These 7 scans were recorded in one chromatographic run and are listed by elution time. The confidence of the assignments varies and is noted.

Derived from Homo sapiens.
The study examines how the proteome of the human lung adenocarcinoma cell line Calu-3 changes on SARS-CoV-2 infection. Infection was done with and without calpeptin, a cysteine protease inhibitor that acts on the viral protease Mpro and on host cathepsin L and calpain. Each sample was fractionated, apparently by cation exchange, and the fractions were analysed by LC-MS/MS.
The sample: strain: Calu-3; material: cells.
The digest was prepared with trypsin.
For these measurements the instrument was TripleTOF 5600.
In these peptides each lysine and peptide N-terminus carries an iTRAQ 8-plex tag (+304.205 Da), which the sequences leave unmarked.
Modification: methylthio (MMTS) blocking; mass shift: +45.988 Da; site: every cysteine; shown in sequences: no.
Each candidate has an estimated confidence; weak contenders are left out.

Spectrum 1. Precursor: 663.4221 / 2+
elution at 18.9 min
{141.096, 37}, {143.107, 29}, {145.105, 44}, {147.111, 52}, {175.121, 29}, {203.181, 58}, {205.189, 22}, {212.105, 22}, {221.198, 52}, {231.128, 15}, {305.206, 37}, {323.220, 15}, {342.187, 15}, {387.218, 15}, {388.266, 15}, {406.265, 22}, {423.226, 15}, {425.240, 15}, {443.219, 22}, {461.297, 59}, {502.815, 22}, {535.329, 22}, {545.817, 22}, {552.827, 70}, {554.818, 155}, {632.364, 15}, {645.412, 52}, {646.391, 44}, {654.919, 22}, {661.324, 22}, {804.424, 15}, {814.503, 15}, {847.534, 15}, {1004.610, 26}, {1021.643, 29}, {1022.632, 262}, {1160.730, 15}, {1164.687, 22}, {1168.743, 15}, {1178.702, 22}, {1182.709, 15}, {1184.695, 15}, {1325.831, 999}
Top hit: unknown
Neutral mass: 1324.830 Da

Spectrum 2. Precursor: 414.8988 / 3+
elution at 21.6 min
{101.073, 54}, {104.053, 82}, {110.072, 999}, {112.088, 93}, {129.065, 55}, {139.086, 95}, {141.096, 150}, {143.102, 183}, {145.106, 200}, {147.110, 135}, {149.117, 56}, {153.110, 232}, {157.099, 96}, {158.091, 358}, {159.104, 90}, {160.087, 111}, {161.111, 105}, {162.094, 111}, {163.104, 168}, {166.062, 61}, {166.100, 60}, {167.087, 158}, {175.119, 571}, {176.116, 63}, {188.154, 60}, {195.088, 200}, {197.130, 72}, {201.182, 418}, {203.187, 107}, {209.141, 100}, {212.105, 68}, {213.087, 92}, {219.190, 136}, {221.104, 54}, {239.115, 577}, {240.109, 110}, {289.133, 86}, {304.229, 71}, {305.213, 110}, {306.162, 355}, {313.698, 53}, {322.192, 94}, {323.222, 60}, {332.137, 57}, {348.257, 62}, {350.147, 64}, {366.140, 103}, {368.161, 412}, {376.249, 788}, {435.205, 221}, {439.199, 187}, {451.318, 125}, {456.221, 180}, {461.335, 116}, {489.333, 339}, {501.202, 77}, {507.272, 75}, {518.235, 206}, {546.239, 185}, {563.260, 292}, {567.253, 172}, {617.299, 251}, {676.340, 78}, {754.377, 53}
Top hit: ALHVNNDR - leaning, 65%
Neutral mass: 1241.675 Da
Fragment assignments: y1 = 175.12, y4 = 518.24, y5 = 617.30, b1 = 376.25, b2 = 489.33, b3(2+) = 313.70, y1-NH3 = 158.09, y4-NH3 = 501.20, a1 = 348.26, a2 = 461.34, imm H = 110.07, imm R-NH3 = 112.09, whole tag = 305.21

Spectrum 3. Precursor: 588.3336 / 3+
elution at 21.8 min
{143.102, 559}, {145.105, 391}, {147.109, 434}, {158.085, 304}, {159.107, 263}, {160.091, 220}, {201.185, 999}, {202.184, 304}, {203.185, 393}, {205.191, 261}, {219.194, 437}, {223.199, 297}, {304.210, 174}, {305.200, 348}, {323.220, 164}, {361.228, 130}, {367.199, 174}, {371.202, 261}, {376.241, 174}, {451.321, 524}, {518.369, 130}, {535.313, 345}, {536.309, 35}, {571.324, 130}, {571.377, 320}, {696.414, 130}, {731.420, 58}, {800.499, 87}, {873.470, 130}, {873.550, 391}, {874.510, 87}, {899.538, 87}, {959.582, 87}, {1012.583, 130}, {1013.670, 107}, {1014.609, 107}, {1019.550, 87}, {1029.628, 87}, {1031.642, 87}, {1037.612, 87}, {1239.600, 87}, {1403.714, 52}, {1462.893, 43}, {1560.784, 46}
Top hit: unassigned
Neutral mass: 1761.979 Da

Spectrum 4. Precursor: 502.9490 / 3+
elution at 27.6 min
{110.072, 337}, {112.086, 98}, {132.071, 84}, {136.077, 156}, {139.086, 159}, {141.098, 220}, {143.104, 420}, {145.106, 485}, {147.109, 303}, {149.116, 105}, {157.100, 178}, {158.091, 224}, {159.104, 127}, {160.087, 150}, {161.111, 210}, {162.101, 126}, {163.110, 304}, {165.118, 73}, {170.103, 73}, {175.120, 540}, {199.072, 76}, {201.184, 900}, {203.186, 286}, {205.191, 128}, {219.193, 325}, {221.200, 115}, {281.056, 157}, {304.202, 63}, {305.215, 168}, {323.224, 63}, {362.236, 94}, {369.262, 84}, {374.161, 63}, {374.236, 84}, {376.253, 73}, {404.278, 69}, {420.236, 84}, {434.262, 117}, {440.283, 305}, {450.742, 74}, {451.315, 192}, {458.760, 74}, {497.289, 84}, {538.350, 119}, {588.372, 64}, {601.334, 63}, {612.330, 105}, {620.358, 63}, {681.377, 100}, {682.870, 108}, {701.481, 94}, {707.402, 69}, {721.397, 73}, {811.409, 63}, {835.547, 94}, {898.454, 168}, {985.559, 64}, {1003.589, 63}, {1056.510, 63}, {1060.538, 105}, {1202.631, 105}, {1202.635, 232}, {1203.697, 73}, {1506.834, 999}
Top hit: no confident match
Neutral mass: 1505.825 Da

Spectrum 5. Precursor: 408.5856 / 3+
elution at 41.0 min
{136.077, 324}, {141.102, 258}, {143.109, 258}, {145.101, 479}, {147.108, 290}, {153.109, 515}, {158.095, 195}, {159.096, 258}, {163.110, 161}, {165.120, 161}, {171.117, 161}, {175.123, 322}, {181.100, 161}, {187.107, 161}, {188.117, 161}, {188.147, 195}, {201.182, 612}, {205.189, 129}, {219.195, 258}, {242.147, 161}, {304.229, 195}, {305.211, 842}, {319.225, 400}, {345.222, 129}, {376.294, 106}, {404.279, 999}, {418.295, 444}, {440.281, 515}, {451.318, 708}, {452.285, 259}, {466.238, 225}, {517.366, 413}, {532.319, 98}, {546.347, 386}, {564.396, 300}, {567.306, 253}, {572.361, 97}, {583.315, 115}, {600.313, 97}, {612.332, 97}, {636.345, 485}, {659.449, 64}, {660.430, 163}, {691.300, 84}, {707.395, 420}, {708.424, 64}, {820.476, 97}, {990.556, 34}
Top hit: VIAGLYQR - tentative, 60%
Neutral mass: 1222.735 Da
Fragment assignments: y3 = 466.24, y5 = 636.35, y6 = 707.40, y7 = 820.48, b1 = 404.28, b2 = 517.37, y1-NH3 = 158.10, imm Y = 136.08, whole tag = 305.21

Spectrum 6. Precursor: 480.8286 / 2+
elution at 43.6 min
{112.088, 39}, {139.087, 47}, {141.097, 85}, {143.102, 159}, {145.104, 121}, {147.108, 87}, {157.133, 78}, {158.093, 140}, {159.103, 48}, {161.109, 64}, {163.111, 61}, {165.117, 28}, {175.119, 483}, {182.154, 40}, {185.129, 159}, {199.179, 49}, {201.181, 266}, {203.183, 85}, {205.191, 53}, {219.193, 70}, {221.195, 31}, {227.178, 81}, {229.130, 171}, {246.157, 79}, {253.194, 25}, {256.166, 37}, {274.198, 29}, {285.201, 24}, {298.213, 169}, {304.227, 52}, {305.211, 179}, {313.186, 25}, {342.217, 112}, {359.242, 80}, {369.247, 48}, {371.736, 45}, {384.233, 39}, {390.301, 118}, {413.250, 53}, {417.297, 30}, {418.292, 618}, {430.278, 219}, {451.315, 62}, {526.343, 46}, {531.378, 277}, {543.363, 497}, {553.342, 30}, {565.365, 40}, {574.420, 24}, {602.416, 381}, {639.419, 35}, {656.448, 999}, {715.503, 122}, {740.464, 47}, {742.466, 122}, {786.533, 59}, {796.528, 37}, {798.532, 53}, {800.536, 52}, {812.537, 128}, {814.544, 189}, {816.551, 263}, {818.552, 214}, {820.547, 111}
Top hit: no reliable match
Neutral mass: 959.643 Da

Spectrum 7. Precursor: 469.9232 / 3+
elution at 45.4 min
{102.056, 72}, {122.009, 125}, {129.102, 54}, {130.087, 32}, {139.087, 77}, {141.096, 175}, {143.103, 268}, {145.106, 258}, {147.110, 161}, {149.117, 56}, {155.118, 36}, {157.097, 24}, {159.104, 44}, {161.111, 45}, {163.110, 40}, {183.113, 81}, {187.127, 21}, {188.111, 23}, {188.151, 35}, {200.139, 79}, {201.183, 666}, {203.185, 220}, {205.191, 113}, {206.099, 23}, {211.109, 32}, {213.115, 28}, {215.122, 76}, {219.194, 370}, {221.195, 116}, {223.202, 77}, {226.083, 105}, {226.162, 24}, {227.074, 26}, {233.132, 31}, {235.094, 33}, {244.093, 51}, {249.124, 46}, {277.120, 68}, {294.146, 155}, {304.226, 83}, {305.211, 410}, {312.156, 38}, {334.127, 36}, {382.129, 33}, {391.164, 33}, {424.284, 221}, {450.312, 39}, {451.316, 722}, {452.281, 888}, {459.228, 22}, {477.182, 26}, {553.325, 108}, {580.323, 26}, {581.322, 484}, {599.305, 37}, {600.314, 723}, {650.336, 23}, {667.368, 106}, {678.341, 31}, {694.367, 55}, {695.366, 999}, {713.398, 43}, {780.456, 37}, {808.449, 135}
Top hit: none found
Neutral mass: 1406.748 Da